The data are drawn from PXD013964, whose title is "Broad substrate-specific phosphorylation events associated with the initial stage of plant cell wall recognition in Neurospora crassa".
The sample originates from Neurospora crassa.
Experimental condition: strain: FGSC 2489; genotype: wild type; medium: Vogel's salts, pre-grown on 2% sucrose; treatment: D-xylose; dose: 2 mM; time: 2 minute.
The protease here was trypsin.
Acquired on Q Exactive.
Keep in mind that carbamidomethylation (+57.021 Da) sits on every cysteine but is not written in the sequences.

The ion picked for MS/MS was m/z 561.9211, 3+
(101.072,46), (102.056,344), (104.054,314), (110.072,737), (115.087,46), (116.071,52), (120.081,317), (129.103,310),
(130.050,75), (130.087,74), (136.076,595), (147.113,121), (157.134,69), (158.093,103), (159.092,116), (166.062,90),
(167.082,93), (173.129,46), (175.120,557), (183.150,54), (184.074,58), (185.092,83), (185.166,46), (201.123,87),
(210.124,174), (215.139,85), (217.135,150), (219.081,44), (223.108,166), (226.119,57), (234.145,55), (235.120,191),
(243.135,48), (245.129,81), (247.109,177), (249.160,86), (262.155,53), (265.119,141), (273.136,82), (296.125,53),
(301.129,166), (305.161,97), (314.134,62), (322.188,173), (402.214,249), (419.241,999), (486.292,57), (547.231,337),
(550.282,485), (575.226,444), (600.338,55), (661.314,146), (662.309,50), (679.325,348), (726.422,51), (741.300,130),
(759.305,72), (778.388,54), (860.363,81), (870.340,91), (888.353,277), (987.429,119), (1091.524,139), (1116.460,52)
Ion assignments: 102.056 [a1] | 104.054 [imm. M] | 110.072 [imm. H] | 120.081 [imm. F] | 136.076 [imm. Y] | 158.093 [y1-17] | 167.082 [int PS-18] | 175.120 [y1] | 185.092 [int PS] | 210.124 [y3^2] | 217.135 [int PF-28] | 235.120 [int HP] | 245.129 [int PF] | 265.119 [a2] | 273.136 [int YH-28] | 296.125 [int PSE-18] | 301.129 [int YH] | 305.161 [y2-17] | 314.134 [int PSE] | 322.188 [y2] | 402.214 [y3-17] | 419.241 [y3] | 550.282 [y4] | 575.226 [b4-18] | 661.314 [y5-18] | 679.325 [y5] | 759.305 [b6-18] | 778.388 [y6] | 888.353 [b7-18] | 987.429 [b8-18] | 1091.524 [y9] | 1116.460 [b9-18]
Leading candidate: EYYHPSEVEMPFR [0.99]
Modifications: none; Calculated monoisotopic mass: 1682.7399 Da; Precursor mass error: +0.9 ppm; Cleavages seen: 7 of 12; Species: Neurospora crassa